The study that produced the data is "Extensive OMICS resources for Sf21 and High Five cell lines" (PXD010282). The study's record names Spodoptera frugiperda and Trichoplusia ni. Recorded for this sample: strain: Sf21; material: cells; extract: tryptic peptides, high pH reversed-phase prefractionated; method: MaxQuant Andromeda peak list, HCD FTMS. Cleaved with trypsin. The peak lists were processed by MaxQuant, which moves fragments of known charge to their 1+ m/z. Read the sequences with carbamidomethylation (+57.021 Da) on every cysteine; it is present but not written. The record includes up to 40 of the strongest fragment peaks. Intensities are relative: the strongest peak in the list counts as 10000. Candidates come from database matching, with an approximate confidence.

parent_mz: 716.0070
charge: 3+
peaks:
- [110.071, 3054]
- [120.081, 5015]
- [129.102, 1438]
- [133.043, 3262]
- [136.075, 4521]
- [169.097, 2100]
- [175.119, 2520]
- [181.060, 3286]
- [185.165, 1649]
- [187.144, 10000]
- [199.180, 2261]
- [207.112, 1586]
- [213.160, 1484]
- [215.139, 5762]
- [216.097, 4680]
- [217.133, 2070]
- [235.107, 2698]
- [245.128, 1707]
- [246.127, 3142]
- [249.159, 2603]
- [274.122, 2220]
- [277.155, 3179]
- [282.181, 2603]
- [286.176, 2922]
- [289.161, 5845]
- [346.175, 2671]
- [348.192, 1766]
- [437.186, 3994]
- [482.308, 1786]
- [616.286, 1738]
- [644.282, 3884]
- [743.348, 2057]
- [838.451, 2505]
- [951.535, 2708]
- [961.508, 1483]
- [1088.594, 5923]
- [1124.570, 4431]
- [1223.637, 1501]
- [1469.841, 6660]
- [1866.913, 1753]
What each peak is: 110.071 -> H immonium; 120.081 -> F immonium; 136.075 -> Y immonium; 175.119 -> y(1); 216.097 -> b(2); 289.161 -> y(2); 644.282 -> internal PFFDH; 743.348 -> internal PFFDHV; 961.508 -> y(8)-CH4SO; 1124.570 -> y(9)-CH4SO; 1223.637 -> y(10)-CH4SO; 1866.913 -> y(15)-CH4SO
Sequence: SQPFFDHVYTFM(+15.99)ILDNR
Estimated confidence: uncertain
Neutral mass: 2144.999 Da